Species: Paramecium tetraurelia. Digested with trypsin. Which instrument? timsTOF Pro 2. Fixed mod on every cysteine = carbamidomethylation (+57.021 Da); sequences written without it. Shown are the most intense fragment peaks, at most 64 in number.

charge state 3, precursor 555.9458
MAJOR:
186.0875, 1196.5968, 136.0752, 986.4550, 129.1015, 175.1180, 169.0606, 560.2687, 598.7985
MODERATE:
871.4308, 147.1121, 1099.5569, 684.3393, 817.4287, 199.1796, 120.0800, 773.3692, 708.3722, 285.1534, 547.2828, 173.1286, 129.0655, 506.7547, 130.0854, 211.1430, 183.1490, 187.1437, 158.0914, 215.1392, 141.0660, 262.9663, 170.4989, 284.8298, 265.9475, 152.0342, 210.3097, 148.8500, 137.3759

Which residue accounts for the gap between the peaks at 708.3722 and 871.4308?
Taking the difference yields 163.0586, in agreement with tyrosine (Y), residue mass 163.0633.

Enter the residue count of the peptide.
14 amino acid residues.

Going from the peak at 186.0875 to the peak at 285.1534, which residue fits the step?
They sit 99.0659 apart, and that matches valine (V) (residue mass 99.0684).

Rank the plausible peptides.
GQVGQPLDYEEFKR
Confidence in the match: secure

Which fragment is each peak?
{"120.0800": "F immonium", "136.0752": "Y immonium", "158.0914": "a2", "169.0606": "b2-NH3", "175.1180": "y1", "183.1490": "internal-PL-CO", "186.0875": "b2", "211.1430": "internal-PL", "285.1534": "b3", "598.7985": "y9++", "708.3722": "y5", "871.4308": "y6", "986.4550": "y7", "1099.5569": "y8", "1196.5968": "y9"}

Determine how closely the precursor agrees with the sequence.
The calculated m/z comes out at 555.9459, for an error of -0.2 ppm.

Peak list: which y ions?
y1, y5, y6, y7, y8 and y9.

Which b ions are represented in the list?
b2 and b3.

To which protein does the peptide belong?
Replication protein A subunit (GSPATT00011502001, A0CYN4), residues 105 to 118.